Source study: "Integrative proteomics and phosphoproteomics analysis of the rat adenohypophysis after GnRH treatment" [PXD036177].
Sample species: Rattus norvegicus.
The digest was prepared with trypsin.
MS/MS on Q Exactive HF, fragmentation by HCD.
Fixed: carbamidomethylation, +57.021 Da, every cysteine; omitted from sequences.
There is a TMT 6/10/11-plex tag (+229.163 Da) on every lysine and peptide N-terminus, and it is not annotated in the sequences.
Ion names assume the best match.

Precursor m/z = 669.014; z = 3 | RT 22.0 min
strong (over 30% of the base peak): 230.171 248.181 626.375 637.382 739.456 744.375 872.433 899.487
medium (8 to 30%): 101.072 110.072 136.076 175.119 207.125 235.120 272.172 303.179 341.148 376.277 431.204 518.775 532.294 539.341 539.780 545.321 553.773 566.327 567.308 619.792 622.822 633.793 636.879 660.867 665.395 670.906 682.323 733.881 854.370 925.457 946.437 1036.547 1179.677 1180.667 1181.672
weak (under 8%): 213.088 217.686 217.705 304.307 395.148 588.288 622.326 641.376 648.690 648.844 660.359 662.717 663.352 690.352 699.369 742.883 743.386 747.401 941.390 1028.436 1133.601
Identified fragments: 376.277: y1, 539.341: y2, 626.375: y3, 739.456: y4, 899.487: y5, 1036.547: y6, 518.775: y6++, 1133.601: y7, 567.308: y7++, 532.294: b3, 744.375: b5, 872.433: b6, 553.773: b8++, 633.793: b9++, 622.326: y8-H2O++, 622.822: y8-NH3++, 207.125: PH-CO internal, 213.088: PD internal, 235.120: PH internal, 341.148: PDQ internal, 395.148: PHC internal, 101.072: immonium Q, 110.072: immonium H, 136.076: immonium Y, 230.171: intact tag
Assignment: NTSPDQPHCLSYK (confidence 99%)
Elemental formula: C81[13C]8H139N21[15N]2O27S
Monoisotopic mass: 2004.0141 Da
Backbone bonds with an ion: 9 of 12
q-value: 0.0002
Protein: Stonin-1 (Ston1, F1MAC6)
Location: 638-650
Taxon: Rattus norvegicus
Measured neutral mass: 2004.020 Da
Residues whose order the peaks leave open: N1-S3, P4-D5